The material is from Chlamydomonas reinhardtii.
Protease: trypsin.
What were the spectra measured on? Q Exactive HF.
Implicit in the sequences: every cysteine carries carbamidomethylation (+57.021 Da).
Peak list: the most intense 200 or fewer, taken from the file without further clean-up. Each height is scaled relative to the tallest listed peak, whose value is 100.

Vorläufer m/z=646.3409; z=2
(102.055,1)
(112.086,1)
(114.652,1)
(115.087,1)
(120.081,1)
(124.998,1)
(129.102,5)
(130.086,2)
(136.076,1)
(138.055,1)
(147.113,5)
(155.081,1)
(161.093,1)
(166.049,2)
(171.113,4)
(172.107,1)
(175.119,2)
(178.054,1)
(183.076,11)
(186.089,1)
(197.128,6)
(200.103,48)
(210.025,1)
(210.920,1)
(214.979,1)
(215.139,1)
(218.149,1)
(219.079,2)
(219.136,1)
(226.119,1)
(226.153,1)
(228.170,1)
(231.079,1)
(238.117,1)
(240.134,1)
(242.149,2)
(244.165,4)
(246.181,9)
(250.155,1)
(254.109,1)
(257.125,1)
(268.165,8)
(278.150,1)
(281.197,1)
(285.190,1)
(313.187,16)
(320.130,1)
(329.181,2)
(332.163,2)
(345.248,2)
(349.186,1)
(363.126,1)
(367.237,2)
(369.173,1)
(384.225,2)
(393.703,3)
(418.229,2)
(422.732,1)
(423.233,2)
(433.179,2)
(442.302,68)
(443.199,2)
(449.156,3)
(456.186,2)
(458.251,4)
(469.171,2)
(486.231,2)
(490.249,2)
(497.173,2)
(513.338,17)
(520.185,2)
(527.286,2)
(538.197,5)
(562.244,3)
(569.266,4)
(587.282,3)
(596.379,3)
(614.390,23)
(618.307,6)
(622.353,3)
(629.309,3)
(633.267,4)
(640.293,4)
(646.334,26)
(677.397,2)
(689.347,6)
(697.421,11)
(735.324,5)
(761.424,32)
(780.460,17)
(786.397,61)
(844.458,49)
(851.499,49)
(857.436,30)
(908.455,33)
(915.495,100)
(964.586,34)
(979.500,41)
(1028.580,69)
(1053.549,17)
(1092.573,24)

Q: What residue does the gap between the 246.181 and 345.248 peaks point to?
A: Delta = 99.067; match: valine (V) (residue mass 99.068).

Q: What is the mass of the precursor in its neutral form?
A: Result 1290.667 Da; calc: (m/z − 1.00728) × 2.

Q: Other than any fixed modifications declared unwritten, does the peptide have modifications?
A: Yes, it bears oxidation on M5 and oxidation on M6.

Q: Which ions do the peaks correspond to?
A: 147.113 is y1 | 246.181 is y2 | 345.248 is y3 | 442.302 is y4 | 513.338 is y5 | 614.390 is y6 | 761.424 is y7 | 908.455 is y8 | 979.500 is y9 | 490.249 is y9(2+) | 1092.573 is y10 | 200.103 is b2 | 313.187 is b3 | 384.225 is b4 | 129.102 is y1-18 | 130.086 is y1-17 | 228.170 is y2-18 | 596.379 is y6-18 | 697.421 is y7-64 | 844.458 is y8-64 | 915.495 is y9-64 | 458.251 is y9-64(2+) | 1028.580 is y10-64 | 183.076 is b2-17 | 172.107 is a2 | 285.190 is a3 | 268.165 is int. APV | 320.130 is int. M(+15.99)TA | 332.163 is int. LAM(+15.99)

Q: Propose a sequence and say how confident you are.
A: AQLAM(+15.99)M(+15.99)TAPVVK
Match confidence: near certain
Other candidates: -